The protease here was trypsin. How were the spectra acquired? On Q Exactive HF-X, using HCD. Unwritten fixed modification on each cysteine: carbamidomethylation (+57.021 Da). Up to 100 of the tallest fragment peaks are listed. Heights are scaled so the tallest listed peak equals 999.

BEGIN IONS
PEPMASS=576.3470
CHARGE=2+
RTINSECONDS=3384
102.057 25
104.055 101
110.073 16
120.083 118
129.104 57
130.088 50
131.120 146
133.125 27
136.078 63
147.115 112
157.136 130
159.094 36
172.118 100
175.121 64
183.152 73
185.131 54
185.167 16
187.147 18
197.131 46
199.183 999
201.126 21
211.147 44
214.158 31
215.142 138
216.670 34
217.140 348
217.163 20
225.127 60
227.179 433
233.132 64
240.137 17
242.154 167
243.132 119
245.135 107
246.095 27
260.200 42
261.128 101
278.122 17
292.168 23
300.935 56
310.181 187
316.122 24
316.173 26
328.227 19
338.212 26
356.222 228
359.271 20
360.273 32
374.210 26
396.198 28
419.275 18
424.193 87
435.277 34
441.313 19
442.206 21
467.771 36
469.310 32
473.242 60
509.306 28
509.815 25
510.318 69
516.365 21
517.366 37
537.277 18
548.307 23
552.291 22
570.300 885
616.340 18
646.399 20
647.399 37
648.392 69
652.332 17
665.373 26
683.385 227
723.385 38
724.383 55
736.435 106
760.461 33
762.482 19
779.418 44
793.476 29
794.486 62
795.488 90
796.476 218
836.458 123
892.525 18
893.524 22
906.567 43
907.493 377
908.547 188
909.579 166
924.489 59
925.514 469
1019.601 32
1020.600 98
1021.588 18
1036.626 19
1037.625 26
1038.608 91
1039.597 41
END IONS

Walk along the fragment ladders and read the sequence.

Precursor m/z 576.3470 at 2+ works out to 1150.679 Da neutral mass.

From a start of water plus a proton (19.018), the y ions read from the C-terminal end:
y1 147.115: +128.097 = K
y2 310.181: +163.066 = Y
y3 473.242: +163.061 = Y
y4 570.300: +97.058 = P
y5 683.385: +113.085 = L/I
y6 796.476: +113.091 = L/I
y7 925.514: +129.038 = E
y8 1038.608: +113.094 = L/I
From the end of the y ladder to the whole peptide (MH+): 113.08 = L/I

Reading from the N-terminal end, the b series starts at a proton (1.007):
b2 227.179: +226.172 = perhaps L/I + L/I
b3 356.222: +129.043 = E
b4 469.310: +113.088 = L/I

matched_peptide = LLEILPYYK; calculated_mass = 1150.664 Da. Note that the steps do not separate L from I.

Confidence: almost certain
Assigned peaks:
199.183 a2
570.300 y4
925.514 y7
227.179 b2
356.222 b3
683.385 y5
796.476 y6
310.181 y2
147.115 y1
261.128 internal PY
1020.600 y8-H2O
1038.608 y8
424.193 internal PYY
183.152 internal LP-CO
233.132 internal PY-CO
136.078 immonium Y
473.242 y3
129.104 y1-H2O
130.088 y1-NH3
211.147 internal LP
469.310 b4
374.210 internal LPY
338.212 b3-H2O
102.057 immonium E
292.168 y2-H2O
552.291 y4-H2O
328.227 a3
441.313 a4
537.277 internal LPYY
Likely interfering peptide: MLAGMNVFIR, 2+, precursor 576.31. Ions: y1 175.121, b2 245.135, b3 316.173, y3 435.277, y5 648.392, y7 836.458, y8 907.493